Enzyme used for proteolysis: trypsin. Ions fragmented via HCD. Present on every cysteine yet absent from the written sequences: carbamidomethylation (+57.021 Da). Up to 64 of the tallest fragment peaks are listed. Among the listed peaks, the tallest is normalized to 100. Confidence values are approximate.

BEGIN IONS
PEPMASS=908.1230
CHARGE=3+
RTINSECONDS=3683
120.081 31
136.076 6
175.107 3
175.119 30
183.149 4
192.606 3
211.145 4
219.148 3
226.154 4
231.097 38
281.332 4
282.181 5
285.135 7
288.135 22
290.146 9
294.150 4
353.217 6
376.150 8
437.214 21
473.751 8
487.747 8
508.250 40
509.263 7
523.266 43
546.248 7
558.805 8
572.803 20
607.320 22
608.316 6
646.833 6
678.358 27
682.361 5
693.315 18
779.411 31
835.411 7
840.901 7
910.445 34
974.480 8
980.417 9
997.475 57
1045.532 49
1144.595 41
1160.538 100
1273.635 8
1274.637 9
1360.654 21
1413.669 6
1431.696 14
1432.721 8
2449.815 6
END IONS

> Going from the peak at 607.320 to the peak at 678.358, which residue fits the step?
The residue matching the gap of 71.038 is alanine (A), residue mass 71.037.

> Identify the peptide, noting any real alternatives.
FHNFFPIAAVFASIYSMTAVAFDR, 99%

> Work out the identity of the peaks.
* 1160.538 = y10
* 997.475 = y9
* 1045.532 = b9
* 523.266 = b9++
* 1144.595 = b10
* 508.250 = y4
* 910.445 = y8
* 120.081 = F immonium
* 779.411 = y7
* 175.119 = y1
* 678.358 = y6
* 607.320 = y5
* 437.214 = y3
* 1360.654 = y12
* 572.803 = b10++
* 693.315 = b5
* 1431.696 = y13
* 1274.637 = b23++
* 290.146 = y2
* 1432.721 = b13-NH3
* 1273.635 = y11
* 487.747 = b8++
* 974.480 = b8
* 546.248 = b4
* 285.135 = b2
* 136.076 = Y immonium
* 353.217 = int. PIAA
* 1413.669 = y13-H2O
* 282.181 = int. PIA
* 211.145 = int. PI
* 183.149 = int. PI-CO

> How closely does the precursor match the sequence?
Calculated m/z 908.1211 implies an error of +2.1 ppm.

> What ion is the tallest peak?
m/z 1160.538, ion y10, the last 10 residues (YSMTAVAFDR), charge 1+.

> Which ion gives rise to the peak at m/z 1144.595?
m/z 1144.595, ion b10, the first 10 residues (FHNFFPIAAV), charge 1+.